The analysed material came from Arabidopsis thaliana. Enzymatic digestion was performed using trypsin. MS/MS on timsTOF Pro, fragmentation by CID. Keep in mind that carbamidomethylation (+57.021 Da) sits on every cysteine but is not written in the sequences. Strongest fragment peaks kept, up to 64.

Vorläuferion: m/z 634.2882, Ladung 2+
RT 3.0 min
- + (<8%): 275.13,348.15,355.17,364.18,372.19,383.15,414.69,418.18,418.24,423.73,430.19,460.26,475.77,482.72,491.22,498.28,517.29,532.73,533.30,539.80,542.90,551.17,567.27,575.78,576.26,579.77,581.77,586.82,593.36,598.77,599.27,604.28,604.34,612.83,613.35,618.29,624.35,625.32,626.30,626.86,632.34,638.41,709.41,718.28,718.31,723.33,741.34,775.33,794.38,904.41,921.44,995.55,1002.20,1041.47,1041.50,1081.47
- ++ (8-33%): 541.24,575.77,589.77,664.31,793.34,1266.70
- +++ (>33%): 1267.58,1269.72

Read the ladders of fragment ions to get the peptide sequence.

Taking the precursor at m/z 634.2882 with its charge of 2+, we get a neutral mass of 1266.562 Da.

Starting from water plus a proton (19.018), the y series reads from the C-terminus:
y ion 364.18: +345.16 = a gap, left open
y ion 664.31: +300.13 = perhaps H + Y, or N + W (order unknown)
y ion 793.34: +129.03 = E
y ion 921.44: +128.10 = K
y ion 1081.47: +160.03 = C(+57.02)
From the last y ion to the intact peptide (MH+): 186.10 = perhaps W, or S + V (order unknown)

Start at 1.007 (a proton) and follow the b series from the N-terminus:
b ion 604.28: +603.27 = a gap, left open
b ion 741.34: +137.06 = H
b ion 904.41: +163.07 = Y
b ion 1041.47: +137.06 = H
Last b ion to MH+ minus water: 208.09 = perhaps A + H (order unknown)

Reading, N- to C-terminus: [gap 186.10]CKEHYH[gap 208.09] (unresolved stretches are given as masses).

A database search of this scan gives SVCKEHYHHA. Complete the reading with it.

186.10 = SV (calculated 186.100)
208.09 = HA (calculated 208.096)
The whole peptide comes to 1266.556 Da, against 1266.562 measured.

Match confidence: secure
Interpreted peaks: precursor 1267.58; b9(2+) 589.77; y8(2+) 541.24; y5 664.31; y6 793.34; y6-H2O 775.33; y7 921.44; y3 364.18; b8 1041.47; b6 741.34; b6-H2O 723.33; b5 604.28; y8-NH3(2+) 532.73; y9-H2O(2+) 581.77; b7 904.41; y8 1081.47